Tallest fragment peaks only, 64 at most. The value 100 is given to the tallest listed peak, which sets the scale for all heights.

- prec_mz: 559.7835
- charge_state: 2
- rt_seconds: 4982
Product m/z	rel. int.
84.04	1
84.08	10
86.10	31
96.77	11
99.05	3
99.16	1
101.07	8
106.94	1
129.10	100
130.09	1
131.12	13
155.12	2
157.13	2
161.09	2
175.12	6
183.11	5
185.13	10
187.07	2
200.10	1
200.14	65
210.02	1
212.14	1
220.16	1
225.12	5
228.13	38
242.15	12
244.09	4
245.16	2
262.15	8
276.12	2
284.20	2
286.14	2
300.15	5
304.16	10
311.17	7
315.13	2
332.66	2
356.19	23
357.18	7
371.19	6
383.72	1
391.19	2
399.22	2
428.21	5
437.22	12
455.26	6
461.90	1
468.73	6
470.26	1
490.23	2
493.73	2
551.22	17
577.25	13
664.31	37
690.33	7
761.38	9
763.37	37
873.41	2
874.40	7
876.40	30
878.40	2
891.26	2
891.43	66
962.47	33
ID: [Carbamidomethyl]-VAQVLC[Carbamidomethyl]ESR (75%) or anything else (25%)
Peak identities: 84.04 -> imm(E-H2O), 86.10 -> imm(L/I), 101.07 -> imm(Q), 129.10 -> a1, 175.12 -> y1, 200.10 -> AQ internal, 200.14 -> a2, 228.13 -> b2, 262.15 -> y2, 276.12 -> y4 2+, 332.66 -> y5 2+, 356.19 -> b3, 391.19 -> y3, 437.22 -> y7-H2O 2+, 455.26 -> b4, 551.22 -> y4, 664.31 -> y5, 763.37 -> y6, 873.41 -> y7-H2O, 874.40 -> y7-NH3, 891.43 -> y7, 962.47 -> y8

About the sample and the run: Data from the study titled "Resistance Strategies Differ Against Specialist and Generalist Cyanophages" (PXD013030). The peptides result from digestion with trypsin. Acquired on Q Exactive with HCD.